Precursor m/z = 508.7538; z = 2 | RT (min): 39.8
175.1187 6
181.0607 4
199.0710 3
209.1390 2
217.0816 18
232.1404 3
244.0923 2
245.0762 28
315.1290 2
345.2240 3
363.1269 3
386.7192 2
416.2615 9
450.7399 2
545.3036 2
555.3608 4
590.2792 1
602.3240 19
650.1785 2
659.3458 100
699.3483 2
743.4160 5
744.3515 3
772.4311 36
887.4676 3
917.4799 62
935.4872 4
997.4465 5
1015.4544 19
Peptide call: DELENLQR 0.90
Formula: C41H69N13O17; Theoretical neutral mass: 1015.4934 Da; Mass error: -0.4 ppm; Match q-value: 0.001; Protein match: Formin-J-like (LOC113113356, A0A6P6QSH1); Residues: 357-364; Precursor neutral mass: 1015.493 Da; Order not shown by the fragments: D1-E2, E4-N5, L6-Q7
Peaks accounted for:
175.1187 6 y_1
181.0607 4 unassigned
199.0710 3 unassigned
209.1390 2 unassigned
217.0816 18 a_2
232.1404 3 unassigned
244.0923 2 internal-EN
245.0762 28 b_2
315.1290 2 unassigned
345.2240 3 unassigned
363.1269 3 unassigned
386.7192 2 y_6++
416.2615 9 y_3
450.7399 2 unassigned
545.3036 2 unassigned
555.3608 4 unassigned
590.2792 1 unassigned
602.3240 19 unassigned
650.1785 2 unassigned
659.3458 100 y_5
699.3483 2 unassigned
743.4160 5 unassigned
744.3515 3 unassigned
772.4311 36 y_6
887.4676 3 unassigned
917.4799 62 unassigned
935.4872 4 unassigned
997.4465 5 unassigned
1015.4544 19 unassigned

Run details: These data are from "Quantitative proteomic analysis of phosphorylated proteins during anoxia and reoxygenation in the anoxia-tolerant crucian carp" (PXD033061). The sample is from Carassius carassius. Experimental condition: material: brain; extract: phosphopeptides (TiO2 enrichment). The sample was digested using trypsin. The mass spectrometer was Q Exactive.